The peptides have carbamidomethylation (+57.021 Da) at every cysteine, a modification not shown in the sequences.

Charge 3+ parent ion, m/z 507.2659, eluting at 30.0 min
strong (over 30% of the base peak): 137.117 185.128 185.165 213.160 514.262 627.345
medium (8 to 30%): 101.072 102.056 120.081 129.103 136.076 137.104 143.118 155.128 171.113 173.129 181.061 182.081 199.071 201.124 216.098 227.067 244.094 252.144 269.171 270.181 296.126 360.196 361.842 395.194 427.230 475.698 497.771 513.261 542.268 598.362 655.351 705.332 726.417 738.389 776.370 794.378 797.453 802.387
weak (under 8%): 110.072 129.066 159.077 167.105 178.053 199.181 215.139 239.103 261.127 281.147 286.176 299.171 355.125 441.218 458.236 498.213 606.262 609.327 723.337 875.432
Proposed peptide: EDQDK(+8)VAVLSQNR(+10)
Posterior probability: 0.99
Formula: C49[13C]12H104N14[15N]6O24 | Theoretical neutral mass: 1518.7757 Da | Error: +0.1 ppm | Backbone bonds with an ion: 7 of 12 | From protein: Acetyl-CoA acetyltransferase, cytosolic (ACAT2, Q9BWD1) | Residues whose order the peaks leave open: E1-V6
Ion assignments: Imm-Q at 101.072; a1 at 102.056; y1 at 185.128; b2-H2O at 227.067; internal-VAV at 270.181; y2 at 299.171; b3-H2O at 355.125; y3 at 427.230; y4 at 514.262; b5-H2O at 606.262; y5 at 627.345; b6-H2O at 705.332; b6 at 723.337; y6 at 726.417; b7-H2O at 776.370; b7 at 794.378; y7 at 797.453; b8-H2O at 875.432

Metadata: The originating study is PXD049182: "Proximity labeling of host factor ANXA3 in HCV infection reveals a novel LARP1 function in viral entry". Sample details: organism: Homo sapiens; hepatitis C virus; strain: Huh7.5; material: cell lysate streptavidin pull-down; extract: biotinylated proteins, streptavidin enrichment, in-gel trypsin digest. Proteins were digested with trypsin. Data were collected with HCD fragmentation on Q Exactive.